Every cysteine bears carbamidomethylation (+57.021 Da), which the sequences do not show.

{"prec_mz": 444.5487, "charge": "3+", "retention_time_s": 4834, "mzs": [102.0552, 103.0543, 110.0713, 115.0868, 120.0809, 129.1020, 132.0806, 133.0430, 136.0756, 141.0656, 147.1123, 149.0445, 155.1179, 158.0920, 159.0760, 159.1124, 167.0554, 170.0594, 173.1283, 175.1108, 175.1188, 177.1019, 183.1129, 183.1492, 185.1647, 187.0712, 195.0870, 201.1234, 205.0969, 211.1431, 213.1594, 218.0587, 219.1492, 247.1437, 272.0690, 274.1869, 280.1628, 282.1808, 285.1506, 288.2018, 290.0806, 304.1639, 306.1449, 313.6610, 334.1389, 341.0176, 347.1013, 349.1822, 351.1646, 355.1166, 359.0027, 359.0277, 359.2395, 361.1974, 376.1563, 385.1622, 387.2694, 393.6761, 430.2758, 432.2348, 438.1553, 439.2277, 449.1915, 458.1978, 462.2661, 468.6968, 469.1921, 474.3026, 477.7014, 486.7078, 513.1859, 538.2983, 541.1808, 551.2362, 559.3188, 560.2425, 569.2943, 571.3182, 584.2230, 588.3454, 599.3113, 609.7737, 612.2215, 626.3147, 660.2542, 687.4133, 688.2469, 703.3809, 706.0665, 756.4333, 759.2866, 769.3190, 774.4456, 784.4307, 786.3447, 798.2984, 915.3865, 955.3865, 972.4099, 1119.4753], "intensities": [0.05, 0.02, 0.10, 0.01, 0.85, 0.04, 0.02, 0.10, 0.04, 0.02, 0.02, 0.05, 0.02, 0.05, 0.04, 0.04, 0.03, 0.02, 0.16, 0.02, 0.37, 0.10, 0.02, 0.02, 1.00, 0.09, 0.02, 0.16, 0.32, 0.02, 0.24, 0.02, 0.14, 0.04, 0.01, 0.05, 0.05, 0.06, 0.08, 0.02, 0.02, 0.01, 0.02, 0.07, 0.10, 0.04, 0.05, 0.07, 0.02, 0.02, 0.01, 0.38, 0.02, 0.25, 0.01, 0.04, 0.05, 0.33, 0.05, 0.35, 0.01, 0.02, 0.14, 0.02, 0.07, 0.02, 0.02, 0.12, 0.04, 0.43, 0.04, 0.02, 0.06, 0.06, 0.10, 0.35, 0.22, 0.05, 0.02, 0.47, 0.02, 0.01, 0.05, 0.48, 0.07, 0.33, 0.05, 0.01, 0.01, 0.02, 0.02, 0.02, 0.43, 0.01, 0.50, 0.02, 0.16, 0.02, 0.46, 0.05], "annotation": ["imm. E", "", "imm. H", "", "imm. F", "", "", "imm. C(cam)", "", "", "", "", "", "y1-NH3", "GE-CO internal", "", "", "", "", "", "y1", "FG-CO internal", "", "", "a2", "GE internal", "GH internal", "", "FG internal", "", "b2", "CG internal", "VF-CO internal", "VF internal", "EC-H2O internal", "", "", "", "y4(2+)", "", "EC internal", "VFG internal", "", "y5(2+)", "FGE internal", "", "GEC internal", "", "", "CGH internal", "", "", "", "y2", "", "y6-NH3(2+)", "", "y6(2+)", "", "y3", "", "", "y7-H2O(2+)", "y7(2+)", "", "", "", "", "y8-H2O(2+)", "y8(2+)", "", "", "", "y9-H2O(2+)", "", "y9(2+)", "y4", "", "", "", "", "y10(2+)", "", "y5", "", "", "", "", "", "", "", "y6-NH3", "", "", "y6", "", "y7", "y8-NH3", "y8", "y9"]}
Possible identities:
1. IVFGECGHAWR 99%
Mods: only the fixed ones
Molecular formula: C60H86N18O15S
Precursor mass error: +0.1 ppm
Matched intensity: 68%
Backbone bonds with an ion: 10 of 10
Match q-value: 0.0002
Order not fixed by the main ion series: none

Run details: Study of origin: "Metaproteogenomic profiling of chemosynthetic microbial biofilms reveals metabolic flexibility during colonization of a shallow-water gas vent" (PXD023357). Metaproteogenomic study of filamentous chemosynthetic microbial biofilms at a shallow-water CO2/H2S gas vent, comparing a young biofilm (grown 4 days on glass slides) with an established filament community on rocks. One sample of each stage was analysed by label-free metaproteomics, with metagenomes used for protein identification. The sample: organism: microbial mat metagenome (Epsilon- and Gammaproteobacteria); material: filamentous microbial biofilm; setting: shallow-water marine gas vent, about 3 m depth; extract: total protein, Laemmli buffer and urea, in-gel trypsin digest; method: label-free nanoLC-MS/MS, C18, Q Exactive HF, data-dependent acquisition. Proteolysis: trypsin.